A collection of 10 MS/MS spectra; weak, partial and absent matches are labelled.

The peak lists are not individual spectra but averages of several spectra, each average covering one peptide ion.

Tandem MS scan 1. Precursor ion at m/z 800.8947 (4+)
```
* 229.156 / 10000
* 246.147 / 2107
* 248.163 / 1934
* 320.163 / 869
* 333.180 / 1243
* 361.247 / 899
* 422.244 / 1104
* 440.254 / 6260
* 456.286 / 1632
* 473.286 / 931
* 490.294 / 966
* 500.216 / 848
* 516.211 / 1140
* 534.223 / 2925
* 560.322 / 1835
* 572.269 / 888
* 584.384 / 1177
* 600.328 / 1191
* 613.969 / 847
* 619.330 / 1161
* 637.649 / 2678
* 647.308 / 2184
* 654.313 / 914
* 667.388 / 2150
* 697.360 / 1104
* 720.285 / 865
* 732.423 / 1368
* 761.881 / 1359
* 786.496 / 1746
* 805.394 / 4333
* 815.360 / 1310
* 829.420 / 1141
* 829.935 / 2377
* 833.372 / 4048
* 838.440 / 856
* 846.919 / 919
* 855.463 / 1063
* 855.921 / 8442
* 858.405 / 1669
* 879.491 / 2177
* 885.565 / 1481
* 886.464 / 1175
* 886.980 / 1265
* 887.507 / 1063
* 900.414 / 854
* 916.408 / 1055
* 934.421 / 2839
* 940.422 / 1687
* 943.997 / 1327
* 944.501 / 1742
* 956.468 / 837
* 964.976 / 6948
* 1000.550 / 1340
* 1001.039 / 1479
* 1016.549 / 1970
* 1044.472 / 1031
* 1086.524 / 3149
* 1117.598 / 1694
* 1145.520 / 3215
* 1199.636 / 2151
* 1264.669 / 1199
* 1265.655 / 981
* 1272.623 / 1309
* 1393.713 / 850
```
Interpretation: RAEYFSGELETFLLMARDEQDDPLNLK
Confidence in the match: weak
Next best: none
Peak identities:
584.384	y5+
829.420	y14++
940.422	b8+
1001.039	y17-H2O++

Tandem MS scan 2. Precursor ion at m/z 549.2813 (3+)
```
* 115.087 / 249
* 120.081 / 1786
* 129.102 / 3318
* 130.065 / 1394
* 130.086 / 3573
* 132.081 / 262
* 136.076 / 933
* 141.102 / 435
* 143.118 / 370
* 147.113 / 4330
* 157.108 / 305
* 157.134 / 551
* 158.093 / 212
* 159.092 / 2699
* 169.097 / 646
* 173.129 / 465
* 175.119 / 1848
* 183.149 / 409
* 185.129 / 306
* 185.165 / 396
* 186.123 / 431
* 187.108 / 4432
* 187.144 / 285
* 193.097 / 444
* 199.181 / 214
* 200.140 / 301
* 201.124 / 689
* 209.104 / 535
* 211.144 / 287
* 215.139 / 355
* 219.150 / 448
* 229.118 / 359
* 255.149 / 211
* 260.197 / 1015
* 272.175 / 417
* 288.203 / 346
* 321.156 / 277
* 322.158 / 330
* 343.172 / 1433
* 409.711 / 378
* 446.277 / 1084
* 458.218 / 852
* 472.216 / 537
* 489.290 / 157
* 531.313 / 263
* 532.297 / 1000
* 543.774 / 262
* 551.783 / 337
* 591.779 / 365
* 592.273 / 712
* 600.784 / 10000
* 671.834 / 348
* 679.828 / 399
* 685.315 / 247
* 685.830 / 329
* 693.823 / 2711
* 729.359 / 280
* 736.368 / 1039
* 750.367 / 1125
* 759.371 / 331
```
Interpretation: RADEATRDVADWLK
Confidence in the match: strong
Next best: none
Peak identities:
129.102	y1-H2O+
130.086	y1-NH3+
147.113	y1+
159.092	W immonium
260.197	y2+
343.172	b3+
446.277	y3+
458.218	b8++
472.216	b4+
591.779	b11-H2O++
592.273	b11-NH3++
600.784	b11++
685.315	b12-NH3++
693.823	b12++
736.368	y13-H2O++
750.367	b13++

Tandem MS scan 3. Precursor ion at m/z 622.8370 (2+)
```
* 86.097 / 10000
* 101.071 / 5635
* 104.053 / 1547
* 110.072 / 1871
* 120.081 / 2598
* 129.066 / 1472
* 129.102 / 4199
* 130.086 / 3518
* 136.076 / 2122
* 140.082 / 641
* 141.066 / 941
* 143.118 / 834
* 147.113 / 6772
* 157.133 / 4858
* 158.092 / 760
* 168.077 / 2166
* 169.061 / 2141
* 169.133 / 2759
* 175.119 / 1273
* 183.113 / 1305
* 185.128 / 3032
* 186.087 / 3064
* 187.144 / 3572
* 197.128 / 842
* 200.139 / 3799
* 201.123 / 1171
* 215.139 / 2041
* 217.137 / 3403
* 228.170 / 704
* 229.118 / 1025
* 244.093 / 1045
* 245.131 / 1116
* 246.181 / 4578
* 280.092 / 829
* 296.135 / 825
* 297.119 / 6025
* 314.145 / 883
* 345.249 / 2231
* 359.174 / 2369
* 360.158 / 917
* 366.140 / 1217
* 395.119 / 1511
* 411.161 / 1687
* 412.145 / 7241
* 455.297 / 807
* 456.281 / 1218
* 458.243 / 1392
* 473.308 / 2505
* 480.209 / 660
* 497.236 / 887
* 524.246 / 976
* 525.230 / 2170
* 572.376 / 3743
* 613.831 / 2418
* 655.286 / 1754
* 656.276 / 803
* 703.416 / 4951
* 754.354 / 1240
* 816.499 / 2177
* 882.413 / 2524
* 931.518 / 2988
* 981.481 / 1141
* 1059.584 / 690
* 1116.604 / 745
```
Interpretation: QGQDLMVQVVK
Confidence in the match: very strong
Next best: none
Peak identities:
86.097	L/I immonium
101.071	a1+
104.053	M immonium
129.102	y1-H2O+
130.086	y1-NH3+
147.113	y1+
158.092	a2+
168.077	b2-H2O+
169.061	b2-NH3+
186.087	b2+
201.123	internal DL-CO
217.137	internal LM-CO
228.170	y2-H2O+
229.118	internal DL
244.093	internal QD
245.131	internal LM
246.181	y2+
296.135	b3-H2O+
297.119	b3-NH3+
314.145	b3+
345.249	y3+
359.174	internal MVQ
360.158	internal DLM
411.161	b4-H2O+
412.145	b4-NH3+
455.297	y4-H2O+
456.281	y4-NH3+
458.243	internal MVQV
473.308	y4+
524.246	b5-H2O+
525.230	b5-NH3+
572.376	y5+
613.831	parent-H2O++
655.286	b6-H2O+
656.276	b6-NH3+
703.416	y6+
754.354	b7-H2O+
816.499	y7+
882.413	b8-H2O+
931.518	y8+
981.481	b9-H2O+
1059.584	y9+
1116.604	y10+

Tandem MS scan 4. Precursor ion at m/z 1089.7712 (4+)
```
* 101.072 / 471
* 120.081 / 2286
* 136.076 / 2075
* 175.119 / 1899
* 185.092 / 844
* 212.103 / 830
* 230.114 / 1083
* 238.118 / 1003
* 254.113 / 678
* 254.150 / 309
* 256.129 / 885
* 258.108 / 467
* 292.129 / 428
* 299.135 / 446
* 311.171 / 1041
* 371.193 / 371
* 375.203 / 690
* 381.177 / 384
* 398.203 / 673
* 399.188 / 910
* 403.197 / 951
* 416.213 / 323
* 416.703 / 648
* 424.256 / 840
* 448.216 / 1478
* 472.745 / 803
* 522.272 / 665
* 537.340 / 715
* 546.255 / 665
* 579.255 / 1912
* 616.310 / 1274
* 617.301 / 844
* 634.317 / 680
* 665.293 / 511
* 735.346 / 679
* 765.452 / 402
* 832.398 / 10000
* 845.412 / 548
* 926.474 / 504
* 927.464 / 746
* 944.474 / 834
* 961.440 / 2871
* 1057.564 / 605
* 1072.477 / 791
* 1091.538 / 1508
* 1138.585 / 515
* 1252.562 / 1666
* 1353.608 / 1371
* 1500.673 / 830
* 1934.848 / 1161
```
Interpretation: QTSVFAPNVLILDQNMTPSAFFPSSYFTYQEPGVMSADR
Confidence in the match: strong
Next best: none
Peak identities:
101.072	a1+
120.081	F immonium
136.076	Y immonium
175.119	y1+
185.092	internal PS
212.103	b2-H2O+
230.114	b2+
238.118	internal PSA-H2O
254.150	internal PGV
256.129	internal PSA
258.108	internal QE
292.129	internal YQ
299.135	b3-H2O+
311.171	internal PNV
398.203	b4-H2O+
399.188	b4-NH3+
403.197	internal PSAF
416.213	b4+
416.703	y8++
424.256	internal PNVL
448.216	y4+
537.340	internal PNVLI
546.255	b5-NH3+
579.255	y5+
616.310	b6-H2O+
634.317	b6+
735.346	y7+
832.398	y8+
845.412	b8+
926.474	b9-H2O+
927.464	b9-NH3+
944.474	b9+
961.440	y9+
1057.564	b10+
1072.477	y10-NH3+
1252.562	y11+
1353.608	y12+
1500.673	y13+
1934.848	y17+

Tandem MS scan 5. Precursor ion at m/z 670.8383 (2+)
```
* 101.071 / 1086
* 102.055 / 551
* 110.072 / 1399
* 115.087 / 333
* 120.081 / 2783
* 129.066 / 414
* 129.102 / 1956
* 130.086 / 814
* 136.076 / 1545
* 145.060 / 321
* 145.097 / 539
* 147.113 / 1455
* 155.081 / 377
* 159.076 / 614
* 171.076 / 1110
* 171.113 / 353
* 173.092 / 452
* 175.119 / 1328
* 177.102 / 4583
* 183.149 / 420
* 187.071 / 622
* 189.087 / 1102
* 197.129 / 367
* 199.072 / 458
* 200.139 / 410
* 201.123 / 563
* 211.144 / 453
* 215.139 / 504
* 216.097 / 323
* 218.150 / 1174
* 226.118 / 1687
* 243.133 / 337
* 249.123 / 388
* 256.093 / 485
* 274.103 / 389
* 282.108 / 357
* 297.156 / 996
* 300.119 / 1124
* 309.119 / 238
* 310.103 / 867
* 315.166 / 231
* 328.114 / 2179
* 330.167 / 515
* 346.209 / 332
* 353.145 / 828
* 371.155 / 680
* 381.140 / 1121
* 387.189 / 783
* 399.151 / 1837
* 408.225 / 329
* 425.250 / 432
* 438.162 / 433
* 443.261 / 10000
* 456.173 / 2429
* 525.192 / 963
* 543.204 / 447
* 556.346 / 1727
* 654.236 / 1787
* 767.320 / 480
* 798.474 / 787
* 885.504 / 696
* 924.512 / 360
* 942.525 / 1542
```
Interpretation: Q[-17.0265]DTAGSELLPQAK
Confidence in the match: very strong
Next best: none
Peak identities:
101.071	Q immonium
102.055	E immonium
129.066	internal AG
129.102	y1-H2O+
130.086	y1-NH3+
145.060	internal GS
145.097	internal TA-CO
147.113	y1+
155.081	internal TA-H2O
173.092	internal TA
183.149	internal LP-CO
199.072	a2+
200.139	y2-H2O+
201.123	y2-NH3+
211.144	internal LP
215.139	internal EL-CO
216.097	internal AGS
218.150	y2+
226.118	internal PQ
243.133	internal EL
256.093	internal GSE-H2O
274.103	internal GSE
297.156	internal PQA
300.119	a3+
310.103	b3-H2O+
328.114	b3+
330.167	internal SEL
346.209	y3+
371.155	a4+
381.140	b4-H2O+
387.189	internal GSEL
399.151	b4+
425.250	y4-H2O+
438.162	b5-H2O+
443.261	y4+
456.173	b5+
525.192	b6-H2O+
543.204	b6+
556.346	y5+
654.236	b7-H2O+
767.320	b8-H2O+
798.474	y7+
885.504	y8+
924.512	y9-H2O+
942.525	y9+

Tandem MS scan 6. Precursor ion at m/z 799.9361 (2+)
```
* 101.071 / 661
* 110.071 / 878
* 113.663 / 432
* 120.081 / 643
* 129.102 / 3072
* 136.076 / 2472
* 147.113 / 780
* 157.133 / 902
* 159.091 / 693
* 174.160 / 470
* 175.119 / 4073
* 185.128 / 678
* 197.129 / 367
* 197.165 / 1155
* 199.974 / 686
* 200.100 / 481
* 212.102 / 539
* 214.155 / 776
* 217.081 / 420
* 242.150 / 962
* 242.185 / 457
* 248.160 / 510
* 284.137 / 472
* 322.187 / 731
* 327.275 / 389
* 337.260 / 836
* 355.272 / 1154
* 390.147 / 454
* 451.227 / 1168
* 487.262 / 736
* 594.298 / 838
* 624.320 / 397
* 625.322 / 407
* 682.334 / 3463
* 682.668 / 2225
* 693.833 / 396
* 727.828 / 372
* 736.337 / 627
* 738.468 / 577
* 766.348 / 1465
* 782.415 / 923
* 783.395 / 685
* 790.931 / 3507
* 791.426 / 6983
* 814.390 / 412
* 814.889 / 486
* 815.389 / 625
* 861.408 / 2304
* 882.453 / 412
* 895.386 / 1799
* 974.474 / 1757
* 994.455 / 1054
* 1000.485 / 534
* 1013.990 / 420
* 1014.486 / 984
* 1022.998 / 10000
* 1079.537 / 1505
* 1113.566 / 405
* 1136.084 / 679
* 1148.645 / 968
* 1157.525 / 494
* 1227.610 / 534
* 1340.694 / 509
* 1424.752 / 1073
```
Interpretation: QLLNLRPSPEFER
Confidence in the match: strong
Next best: none
Peak identities:
101.071	a1+
120.081	F immonium
175.119	y1+
214.155	a2+
242.150	b2+
451.227	y3+
738.468	b6+
790.931	parent-H2O++
791.426	parent-NH3++
861.408	y7+
1000.485	y8-NH3+
1113.566	y9-NH3+
1148.645	b10+
1227.610	y10-NH3+
1340.694	y11-NH3+
1424.752	b12+

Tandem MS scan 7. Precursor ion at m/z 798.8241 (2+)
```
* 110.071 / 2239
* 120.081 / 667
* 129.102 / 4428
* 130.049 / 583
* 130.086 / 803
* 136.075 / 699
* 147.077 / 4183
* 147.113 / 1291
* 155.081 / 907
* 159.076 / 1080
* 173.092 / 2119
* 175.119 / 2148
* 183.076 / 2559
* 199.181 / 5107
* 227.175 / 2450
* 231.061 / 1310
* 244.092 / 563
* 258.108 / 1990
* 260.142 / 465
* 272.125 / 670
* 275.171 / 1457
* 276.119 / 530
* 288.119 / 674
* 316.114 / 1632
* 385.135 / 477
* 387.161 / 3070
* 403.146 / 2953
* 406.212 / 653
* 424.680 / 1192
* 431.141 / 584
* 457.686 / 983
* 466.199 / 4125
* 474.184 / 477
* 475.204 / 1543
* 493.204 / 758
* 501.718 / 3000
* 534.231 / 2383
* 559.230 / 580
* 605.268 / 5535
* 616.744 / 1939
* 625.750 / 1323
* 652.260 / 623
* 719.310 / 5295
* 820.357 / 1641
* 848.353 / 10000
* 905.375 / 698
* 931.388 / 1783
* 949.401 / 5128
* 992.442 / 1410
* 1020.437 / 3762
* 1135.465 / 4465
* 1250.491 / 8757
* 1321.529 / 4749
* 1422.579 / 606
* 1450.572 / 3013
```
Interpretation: RDDFANETADDAEAG
Confidence in the match: very strong
Next best: none
Peak identities:
120.081	F immonium
147.077	y2+
155.081	internal TA-H2O
173.092	internal TA
231.061	internal DD
244.092	internal NE
258.108	y3-H2O+
272.125	internal AEA
276.119	y3+
288.119	internal TAD
316.114	internal DAE
387.161	b3+
403.146	internal TADD
424.680	b7++
431.141	internal DDAE
466.199	b8-H2O++
475.204	b8++
501.718	b9-H2O++
534.231	b4+
559.230	b10-H2O++
605.268	b5+
616.744	b11-H2O++
625.750	b11++
652.260	b12-H2O++
719.310	b6+
820.357	a7+
848.353	b7+
931.388	b8-H2O+
949.401	b8+
992.442	a9+
1020.437	b9+
1135.465	b10+
1250.491	b11+
1321.529	b12+
1422.579	a13+
1450.572	b13+

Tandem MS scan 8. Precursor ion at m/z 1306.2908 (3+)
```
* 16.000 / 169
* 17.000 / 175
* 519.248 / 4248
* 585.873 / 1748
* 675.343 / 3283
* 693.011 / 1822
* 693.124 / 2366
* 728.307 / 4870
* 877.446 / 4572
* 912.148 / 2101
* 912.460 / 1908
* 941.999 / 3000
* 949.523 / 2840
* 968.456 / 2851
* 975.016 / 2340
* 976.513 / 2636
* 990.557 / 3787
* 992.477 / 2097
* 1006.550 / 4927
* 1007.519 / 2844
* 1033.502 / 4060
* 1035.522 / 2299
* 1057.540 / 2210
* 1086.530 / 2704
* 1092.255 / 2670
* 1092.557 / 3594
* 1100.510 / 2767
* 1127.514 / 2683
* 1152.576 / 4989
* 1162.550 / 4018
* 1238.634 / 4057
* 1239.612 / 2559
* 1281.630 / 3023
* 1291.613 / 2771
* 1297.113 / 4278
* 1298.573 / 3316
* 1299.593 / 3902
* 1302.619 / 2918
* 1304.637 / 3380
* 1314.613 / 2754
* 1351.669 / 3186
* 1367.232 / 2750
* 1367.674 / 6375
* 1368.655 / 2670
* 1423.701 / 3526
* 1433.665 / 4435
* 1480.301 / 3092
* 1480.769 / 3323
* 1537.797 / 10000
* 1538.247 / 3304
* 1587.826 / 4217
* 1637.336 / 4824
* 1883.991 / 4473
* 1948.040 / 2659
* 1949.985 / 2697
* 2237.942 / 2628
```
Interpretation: QLDLPMMVENNTSAYGTGFTVTIEAAEGVTTGVSAADR
Confidence in the match: weak
Next best: none
Peak identities:
519.248	y5+
675.343	y7+
877.446	y9+
976.513	y10+
1033.502	y11+
1057.540	b9+
1162.550	y12+
1304.637	y14+
1368.655	b12-H2O+
1433.665	y15+

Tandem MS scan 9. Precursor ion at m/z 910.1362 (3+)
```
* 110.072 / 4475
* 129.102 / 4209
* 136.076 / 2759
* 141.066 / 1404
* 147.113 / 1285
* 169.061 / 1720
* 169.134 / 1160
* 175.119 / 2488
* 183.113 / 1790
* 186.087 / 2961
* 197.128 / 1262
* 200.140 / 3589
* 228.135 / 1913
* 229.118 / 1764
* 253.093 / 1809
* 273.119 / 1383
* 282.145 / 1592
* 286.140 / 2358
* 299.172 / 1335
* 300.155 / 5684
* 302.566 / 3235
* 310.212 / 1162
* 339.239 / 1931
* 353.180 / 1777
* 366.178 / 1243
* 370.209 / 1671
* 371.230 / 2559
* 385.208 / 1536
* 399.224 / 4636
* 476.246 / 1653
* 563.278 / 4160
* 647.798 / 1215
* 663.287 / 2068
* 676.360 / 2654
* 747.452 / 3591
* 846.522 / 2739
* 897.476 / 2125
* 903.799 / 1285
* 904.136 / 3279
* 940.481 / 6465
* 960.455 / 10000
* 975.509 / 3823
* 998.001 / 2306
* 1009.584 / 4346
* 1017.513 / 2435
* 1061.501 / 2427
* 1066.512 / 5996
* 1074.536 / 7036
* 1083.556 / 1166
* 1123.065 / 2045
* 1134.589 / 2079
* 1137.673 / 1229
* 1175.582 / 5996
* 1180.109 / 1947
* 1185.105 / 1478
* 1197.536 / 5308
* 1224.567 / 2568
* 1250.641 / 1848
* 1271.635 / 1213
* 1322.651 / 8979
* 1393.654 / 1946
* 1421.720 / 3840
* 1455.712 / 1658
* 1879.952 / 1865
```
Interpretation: Q[+0.9840]VAAILHDPEASENDKYVALQFLR
Confidence in the match: moderate
Next best: QVAAILHDPEASEN[+0.9840]DKYVALQFLR (very weak)
Peak identities (first sequence):
110.072	H immonium
136.076	Y immonium
175.119	y1+
229.118	b2+
282.145	b3-H2O+
300.155	b3+
353.180	b4-H2O+
366.178	internal LHD
747.452	y6+
846.522	y7+
904.136	parent-H2O+++
940.481	y16++
998.001	y17++
1009.584	y8+
1074.536	b20-H2O++
1123.065	y19++
1137.673	y9+
1250.641	y22++
1879.952	y16+

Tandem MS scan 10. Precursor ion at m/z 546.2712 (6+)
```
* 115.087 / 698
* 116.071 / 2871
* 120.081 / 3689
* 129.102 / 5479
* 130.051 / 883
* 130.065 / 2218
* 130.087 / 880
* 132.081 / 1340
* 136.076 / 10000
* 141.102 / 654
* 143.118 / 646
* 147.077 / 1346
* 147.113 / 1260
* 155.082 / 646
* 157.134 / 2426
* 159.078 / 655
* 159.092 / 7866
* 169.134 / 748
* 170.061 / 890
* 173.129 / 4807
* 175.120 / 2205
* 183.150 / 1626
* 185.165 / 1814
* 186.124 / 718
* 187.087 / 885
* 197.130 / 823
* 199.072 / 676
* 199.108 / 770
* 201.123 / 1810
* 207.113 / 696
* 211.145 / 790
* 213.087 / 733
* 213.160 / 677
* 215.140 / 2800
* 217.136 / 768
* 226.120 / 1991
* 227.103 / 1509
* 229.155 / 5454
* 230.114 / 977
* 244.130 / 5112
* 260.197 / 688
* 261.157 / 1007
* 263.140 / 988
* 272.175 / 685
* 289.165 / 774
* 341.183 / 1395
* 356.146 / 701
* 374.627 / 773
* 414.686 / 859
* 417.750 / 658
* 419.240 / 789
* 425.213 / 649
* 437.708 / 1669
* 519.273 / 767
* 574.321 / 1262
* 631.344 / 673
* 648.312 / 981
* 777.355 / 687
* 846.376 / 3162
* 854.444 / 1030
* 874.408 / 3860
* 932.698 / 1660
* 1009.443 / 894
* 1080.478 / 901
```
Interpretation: QRPDAYDYAWLADALDRLHKPEEAAAMR
Confidence in the match: strong
Next best: none
Peak identities:
136.076	Y immonium
159.092	W immonium
175.120	y1+
356.146	internal PEE
414.686	b7-H2O++
437.708	y8++
519.273	y5+
648.312	y6+
777.355	y7+
846.376	b7+
854.444	y15++
874.408	y8+
1009.443	b8+
1080.478	b9+

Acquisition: The sample was prepared from Escherichia coli. These are HCD spectra.